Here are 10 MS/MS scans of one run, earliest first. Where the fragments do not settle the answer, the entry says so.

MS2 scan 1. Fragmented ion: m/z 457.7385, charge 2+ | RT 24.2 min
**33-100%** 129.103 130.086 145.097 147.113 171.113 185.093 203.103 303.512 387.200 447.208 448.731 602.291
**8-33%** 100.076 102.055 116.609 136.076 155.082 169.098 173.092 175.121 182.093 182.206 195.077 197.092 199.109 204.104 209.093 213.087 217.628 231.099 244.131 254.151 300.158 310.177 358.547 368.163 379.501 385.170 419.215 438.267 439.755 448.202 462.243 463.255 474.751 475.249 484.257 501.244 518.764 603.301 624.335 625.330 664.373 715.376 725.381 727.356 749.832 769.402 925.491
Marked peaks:
m/z 175.12: y_1
m/z 387.20: y_3
m/z 501.24: y_4
m/z 602.29: y_5
m/z 715.38: y_6
m/z 625.33: b_6
m/z 182.09: b_2-H2O
m/z 448.73: p-H2O^2
Leading candidate: QAITNPDR (prob. 95%)
Calculated mass: 913.4617 Da

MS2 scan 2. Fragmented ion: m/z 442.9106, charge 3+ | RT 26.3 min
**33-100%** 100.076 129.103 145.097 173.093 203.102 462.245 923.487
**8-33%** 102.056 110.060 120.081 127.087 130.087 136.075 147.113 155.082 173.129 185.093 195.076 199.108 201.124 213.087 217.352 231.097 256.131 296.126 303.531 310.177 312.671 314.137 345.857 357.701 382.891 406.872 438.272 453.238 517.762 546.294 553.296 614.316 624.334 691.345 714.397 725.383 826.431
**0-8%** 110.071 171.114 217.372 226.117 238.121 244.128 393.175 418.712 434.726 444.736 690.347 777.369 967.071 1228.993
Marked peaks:
m/z 147.11: y_1
m/z 614.32: y_11^2
m/z 624.33: b_6
m/z 923.49: b_8
m/z 129.10: y_1-H2O
m/z 130.09: y_1-NH3
m/z 102.06: imm E
Leading candidate: VPAENLLWEAGK (prob. 45%); or something else (prob. 55%)

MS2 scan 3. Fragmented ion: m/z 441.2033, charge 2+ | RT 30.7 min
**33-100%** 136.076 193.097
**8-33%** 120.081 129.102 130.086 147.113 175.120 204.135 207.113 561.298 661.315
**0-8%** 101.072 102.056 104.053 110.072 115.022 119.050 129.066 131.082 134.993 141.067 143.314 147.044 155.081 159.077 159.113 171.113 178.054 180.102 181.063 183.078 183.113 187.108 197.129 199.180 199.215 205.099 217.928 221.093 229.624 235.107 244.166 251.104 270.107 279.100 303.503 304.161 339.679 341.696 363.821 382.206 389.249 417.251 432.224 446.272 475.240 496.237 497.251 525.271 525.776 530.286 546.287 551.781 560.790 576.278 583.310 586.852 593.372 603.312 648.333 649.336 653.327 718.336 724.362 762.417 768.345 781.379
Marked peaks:
m/z 175.12: y_1
m/z 304.16: y_2
m/z 417.25: y_3
m/z 546.29: y_4
m/z 661.32: y_5
m/z 221.09: b_2
m/z 193.10: a_2
m/z 102.06: imm E
m/z 136.08: imm Y
Leading candidate: GYDEIER (prob. 75%); or something else (prob. 25%)

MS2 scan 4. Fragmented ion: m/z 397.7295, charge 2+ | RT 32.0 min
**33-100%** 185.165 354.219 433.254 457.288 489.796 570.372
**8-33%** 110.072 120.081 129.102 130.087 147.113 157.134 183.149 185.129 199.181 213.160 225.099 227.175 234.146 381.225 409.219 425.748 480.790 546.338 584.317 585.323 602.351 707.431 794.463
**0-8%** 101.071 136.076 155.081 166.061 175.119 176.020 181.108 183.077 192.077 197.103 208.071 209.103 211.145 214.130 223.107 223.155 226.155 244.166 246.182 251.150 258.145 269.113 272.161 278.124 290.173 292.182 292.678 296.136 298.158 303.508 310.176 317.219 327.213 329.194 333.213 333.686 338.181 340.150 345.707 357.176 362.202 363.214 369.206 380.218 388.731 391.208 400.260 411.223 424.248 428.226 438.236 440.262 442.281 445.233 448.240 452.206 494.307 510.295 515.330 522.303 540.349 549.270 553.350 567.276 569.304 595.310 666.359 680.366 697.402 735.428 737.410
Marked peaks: none made
Leading candidate: no reliable match

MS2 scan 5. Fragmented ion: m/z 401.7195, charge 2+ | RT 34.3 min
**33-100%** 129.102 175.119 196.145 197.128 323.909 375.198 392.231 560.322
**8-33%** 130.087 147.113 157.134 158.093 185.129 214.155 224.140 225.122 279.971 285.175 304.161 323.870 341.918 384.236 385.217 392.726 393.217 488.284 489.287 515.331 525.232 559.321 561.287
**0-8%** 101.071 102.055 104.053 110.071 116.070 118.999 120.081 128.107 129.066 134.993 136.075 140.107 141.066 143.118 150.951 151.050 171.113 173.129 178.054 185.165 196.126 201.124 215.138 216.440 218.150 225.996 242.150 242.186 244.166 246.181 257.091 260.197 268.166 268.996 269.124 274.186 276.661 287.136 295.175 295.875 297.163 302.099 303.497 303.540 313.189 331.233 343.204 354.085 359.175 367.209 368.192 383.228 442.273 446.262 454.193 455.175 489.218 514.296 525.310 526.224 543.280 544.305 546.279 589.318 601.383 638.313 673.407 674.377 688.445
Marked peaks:
m/z 147.11: y_1
m/z 260.20: y_2
m/z 331.23: y_3
m/z 446.26: y_4
m/z 561.29: y_5
m/z 674.38: y_6
m/z 242.15: b_2
m/z 129.10: y_1-H2O
m/z 130.09: y_1-NH3
m/z 242.19: y_2-H2O
m/z 543.28: y_5-H2O
m/z 224.14: b_2-H2O
m/z 225.12: b_2-NH3
m/z 454.19: b_4-H2O
m/z 455.18: b_4-NH3
m/z 525.23: b_5-H2O
m/z 638.31: b_6-H2O
m/z 101.07: a_1
m/z 214.16: a_2
Leading candidate: QIDDALK (prob. 95%)
Calculated mass: 801.4232 Da

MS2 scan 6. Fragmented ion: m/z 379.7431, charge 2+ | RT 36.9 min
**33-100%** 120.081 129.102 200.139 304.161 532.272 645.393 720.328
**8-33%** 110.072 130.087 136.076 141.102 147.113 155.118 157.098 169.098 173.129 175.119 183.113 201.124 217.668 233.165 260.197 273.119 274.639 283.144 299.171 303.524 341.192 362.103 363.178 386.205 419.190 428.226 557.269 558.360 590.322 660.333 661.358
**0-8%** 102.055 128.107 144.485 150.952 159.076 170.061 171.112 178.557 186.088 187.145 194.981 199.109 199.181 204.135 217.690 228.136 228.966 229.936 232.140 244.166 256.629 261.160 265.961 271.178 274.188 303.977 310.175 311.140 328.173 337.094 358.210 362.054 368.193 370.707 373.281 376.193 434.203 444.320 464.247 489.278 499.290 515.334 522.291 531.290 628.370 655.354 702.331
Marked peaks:
m/z 147.11: y_1
m/z 260.20: y_2
m/z 373.28: y_3
m/z 444.32: y_4
m/z 558.36: y_5
m/z 645.39: y_6
m/z 201.12: b_2
m/z 386.21: b_4
m/z 499.29: b_5
m/z 129.10: y_1-H2O
m/z 130.09: y_1-NH3
m/z 628.37: y_6-NH3
m/z 183.11: b_2-H2O
m/z 368.19: b_4-H2O
m/z 173.13: a_2
m/z 358.21: a_4
m/z 273.12: int. SNA
m/z 299.17: int. NAL
Leading candidate: LSNALIK (prob. 95%)
Calculated mass: 757.4698 Da

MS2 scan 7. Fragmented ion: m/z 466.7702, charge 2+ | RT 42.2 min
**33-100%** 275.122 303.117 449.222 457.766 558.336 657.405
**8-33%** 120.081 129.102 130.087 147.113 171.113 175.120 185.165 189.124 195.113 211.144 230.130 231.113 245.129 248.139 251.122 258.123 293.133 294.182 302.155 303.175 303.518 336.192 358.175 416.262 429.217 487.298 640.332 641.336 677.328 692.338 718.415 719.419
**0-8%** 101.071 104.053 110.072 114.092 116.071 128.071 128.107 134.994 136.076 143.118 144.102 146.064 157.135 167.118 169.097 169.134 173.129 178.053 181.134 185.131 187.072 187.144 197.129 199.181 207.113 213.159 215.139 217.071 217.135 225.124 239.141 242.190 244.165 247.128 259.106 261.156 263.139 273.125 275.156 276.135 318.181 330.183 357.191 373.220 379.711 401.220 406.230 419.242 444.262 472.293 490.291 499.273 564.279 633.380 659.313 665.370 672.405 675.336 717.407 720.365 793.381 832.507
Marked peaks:
m/z 175.12: y_1
m/z 303.18: y_3
m/z 416.26: y_4
m/z 487.30: y_5
m/z 558.34: y_6
m/z 657.41: y_7
m/z 276.14: b_2
m/z 258.12: b_2-H2O
m/z 259.11: b_2-NH3
m/z 357.19: b_3-H2O
m/z 358.18: b_3-NH3
m/z 429.22: b_4-NH3
m/z 101.07: a_1
m/z 248.14: a_2
m/z 457.77: p-H2O^2
m/z 318.18: int. FVA
m/z 120.08: imm F
Leading candidate: QFVAALGAR (prob. 95%)
Calculated mass: 931.5240 Da
Source protein: DUF4832 domain-containing protein (KB449_01375, A0ABT6TB87)
Residues: 175-183

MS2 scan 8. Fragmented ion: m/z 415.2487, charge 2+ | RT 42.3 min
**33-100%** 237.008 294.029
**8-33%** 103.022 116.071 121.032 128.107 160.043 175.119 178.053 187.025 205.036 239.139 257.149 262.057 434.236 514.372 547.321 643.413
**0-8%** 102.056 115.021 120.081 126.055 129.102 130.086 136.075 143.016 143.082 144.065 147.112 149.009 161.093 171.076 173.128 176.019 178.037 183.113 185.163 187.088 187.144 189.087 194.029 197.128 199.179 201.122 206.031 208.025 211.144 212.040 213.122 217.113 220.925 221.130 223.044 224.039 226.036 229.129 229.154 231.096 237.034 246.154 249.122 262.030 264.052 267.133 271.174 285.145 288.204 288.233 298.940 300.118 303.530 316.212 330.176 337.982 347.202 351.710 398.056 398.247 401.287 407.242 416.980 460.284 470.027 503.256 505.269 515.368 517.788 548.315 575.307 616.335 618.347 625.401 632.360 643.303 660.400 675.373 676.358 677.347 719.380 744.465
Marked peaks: none made
Leading candidate: no reliable match

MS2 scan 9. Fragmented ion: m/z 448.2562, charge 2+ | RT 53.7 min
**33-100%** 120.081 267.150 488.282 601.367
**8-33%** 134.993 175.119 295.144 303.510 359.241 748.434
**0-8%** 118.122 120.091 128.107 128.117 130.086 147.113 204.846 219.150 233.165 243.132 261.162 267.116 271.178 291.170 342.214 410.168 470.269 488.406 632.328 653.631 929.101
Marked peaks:
m/z 175.12: y_1
m/z 359.24: y_3
m/z 488.28: y_4
m/z 601.37: y_5
m/z 748.43: y_6
m/z 295.14: b_2
m/z 271.18: y_2-NH3
m/z 342.21: y_3-NH3
m/z 470.27: y_4-H2O
m/z 267.15: a_2
m/z 233.17: int. FI-CO
m/z 243.13: int. IE
m/z 261.16: int. FI
m/z 120.08: imm F
Leading candidate: FFIEALR (prob. 90%)
Calculated mass: 894.4963 Da

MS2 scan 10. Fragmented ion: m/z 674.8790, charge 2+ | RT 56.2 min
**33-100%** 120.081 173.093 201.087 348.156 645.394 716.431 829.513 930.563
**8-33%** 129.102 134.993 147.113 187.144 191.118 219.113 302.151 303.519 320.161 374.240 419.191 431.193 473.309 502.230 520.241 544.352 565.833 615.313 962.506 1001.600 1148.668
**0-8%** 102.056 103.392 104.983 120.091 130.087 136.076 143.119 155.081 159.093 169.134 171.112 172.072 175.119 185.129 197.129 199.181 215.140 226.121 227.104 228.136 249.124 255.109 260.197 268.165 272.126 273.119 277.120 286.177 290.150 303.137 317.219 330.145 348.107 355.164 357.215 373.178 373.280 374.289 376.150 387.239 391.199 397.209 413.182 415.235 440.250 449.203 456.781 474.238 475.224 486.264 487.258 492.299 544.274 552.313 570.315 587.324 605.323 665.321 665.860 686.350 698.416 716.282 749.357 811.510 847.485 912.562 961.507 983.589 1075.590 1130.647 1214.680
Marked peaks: none made
Leading candidate: unknown

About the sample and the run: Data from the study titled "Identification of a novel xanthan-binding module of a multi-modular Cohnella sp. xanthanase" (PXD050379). In terms of species, the sample is from Cohnella sp. The sample: strain: 56 VKM B-36720; genome: JAZDQE000000000; material: culture supernatant (secretome); extract: in-gel tryptic digest. enzyme=trypsin. Fragmentation by HCD; spectra measured on Q Exactive HF.